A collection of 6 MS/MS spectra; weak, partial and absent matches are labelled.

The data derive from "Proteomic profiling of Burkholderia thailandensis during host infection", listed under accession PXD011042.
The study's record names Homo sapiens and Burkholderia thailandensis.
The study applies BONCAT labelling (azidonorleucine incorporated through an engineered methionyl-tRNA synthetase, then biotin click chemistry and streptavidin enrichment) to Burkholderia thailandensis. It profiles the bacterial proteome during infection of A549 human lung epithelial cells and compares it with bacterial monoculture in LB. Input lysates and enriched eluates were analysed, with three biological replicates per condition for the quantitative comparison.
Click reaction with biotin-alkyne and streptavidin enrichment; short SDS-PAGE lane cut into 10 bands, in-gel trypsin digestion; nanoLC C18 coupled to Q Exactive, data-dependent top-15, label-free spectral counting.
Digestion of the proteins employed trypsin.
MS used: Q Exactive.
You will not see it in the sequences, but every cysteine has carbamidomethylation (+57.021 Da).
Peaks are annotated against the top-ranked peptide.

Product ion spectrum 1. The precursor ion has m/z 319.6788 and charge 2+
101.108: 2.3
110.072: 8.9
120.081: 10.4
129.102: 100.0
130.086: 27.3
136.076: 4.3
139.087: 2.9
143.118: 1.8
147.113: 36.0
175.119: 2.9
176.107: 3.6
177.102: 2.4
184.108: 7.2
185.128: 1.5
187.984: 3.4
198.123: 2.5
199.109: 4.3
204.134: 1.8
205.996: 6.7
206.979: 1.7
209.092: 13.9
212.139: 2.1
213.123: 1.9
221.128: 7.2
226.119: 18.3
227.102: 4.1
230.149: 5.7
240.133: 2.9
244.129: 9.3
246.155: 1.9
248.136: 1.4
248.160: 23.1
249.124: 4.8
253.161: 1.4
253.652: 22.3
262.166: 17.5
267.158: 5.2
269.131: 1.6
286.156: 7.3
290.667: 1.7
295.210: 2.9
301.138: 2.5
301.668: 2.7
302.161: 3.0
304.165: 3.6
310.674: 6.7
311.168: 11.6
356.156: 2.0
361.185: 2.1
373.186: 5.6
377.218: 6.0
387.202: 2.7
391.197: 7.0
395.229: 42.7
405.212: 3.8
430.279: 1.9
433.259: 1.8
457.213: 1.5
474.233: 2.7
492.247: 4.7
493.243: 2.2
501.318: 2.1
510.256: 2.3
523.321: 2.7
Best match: no peptide assigned

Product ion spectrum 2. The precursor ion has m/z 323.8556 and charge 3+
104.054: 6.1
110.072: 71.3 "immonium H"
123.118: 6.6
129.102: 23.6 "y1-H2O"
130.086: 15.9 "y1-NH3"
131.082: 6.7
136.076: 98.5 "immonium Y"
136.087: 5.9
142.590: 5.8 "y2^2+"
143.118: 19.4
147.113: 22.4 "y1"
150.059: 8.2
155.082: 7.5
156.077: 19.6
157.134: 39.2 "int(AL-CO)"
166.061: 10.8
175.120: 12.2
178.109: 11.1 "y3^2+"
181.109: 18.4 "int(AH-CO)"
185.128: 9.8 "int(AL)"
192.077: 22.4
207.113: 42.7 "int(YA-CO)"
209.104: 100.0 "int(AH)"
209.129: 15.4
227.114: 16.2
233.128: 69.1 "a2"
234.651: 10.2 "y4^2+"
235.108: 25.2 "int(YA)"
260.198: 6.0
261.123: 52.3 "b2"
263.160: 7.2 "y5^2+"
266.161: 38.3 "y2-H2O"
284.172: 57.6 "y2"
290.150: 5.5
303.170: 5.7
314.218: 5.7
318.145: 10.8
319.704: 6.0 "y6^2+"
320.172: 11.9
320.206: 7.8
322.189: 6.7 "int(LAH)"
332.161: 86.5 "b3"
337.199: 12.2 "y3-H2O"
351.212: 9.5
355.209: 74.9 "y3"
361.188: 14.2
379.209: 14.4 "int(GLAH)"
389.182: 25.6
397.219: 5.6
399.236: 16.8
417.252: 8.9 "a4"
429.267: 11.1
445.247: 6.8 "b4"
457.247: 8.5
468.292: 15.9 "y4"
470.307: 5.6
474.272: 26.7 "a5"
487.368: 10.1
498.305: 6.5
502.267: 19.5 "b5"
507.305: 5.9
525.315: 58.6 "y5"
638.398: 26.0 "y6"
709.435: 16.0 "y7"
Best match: PYALGLAHK (90%)

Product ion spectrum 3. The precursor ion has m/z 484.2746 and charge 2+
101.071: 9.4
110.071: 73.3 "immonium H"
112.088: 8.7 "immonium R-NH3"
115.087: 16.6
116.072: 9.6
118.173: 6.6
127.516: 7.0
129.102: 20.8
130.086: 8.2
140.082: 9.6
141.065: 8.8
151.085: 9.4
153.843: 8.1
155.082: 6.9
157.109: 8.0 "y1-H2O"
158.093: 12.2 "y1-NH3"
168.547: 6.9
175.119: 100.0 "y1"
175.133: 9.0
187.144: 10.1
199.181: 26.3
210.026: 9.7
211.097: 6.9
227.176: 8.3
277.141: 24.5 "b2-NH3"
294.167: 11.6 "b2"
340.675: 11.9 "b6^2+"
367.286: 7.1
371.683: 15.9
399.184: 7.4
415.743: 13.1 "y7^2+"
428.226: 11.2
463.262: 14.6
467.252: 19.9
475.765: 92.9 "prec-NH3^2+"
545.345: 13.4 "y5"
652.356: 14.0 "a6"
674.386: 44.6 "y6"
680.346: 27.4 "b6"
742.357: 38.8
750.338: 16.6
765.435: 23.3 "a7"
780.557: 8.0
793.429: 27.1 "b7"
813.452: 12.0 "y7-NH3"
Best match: HREVSAIR (80%) or anything else (20%)

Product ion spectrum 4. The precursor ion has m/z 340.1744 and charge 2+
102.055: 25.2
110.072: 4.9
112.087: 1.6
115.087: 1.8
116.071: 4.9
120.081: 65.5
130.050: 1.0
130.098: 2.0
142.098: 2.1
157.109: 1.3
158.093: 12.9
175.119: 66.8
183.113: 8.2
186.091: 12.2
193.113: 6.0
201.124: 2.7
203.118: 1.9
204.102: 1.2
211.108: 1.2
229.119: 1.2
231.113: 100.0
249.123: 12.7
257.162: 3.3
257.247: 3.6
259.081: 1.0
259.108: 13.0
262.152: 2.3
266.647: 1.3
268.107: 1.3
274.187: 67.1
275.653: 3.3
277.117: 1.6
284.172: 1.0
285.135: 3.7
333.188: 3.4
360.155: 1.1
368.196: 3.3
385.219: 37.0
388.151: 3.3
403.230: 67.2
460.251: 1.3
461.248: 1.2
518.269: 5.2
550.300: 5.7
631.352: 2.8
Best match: none found

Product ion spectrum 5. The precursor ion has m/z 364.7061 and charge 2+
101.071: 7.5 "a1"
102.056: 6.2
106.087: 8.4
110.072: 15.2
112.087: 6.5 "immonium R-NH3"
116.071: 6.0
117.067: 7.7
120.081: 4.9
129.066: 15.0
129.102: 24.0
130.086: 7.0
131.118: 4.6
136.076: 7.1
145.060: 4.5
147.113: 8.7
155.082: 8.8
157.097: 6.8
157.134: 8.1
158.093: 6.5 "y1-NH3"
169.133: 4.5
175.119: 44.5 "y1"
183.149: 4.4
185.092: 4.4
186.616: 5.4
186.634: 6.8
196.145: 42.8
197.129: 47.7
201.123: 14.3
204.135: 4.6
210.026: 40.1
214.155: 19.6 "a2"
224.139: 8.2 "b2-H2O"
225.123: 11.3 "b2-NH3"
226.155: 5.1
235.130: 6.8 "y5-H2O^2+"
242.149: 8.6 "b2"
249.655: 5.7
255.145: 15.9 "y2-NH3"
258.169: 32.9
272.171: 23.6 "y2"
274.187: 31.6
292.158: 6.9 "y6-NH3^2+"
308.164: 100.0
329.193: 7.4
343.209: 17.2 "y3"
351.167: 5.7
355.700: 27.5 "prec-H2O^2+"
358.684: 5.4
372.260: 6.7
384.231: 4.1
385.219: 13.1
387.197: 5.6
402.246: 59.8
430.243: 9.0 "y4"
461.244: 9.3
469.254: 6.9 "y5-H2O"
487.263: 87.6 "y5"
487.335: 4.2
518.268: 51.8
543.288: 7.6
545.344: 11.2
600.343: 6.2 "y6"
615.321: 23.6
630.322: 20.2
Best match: QIGSAPR (95%)
Taxon: Burkholderia thailandensis

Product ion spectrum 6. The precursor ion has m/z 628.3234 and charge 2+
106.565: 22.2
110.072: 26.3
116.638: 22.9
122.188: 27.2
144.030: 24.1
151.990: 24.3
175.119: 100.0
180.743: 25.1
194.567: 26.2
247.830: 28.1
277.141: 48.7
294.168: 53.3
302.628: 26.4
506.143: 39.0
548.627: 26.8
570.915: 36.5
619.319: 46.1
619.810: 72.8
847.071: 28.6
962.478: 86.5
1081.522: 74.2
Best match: no confident match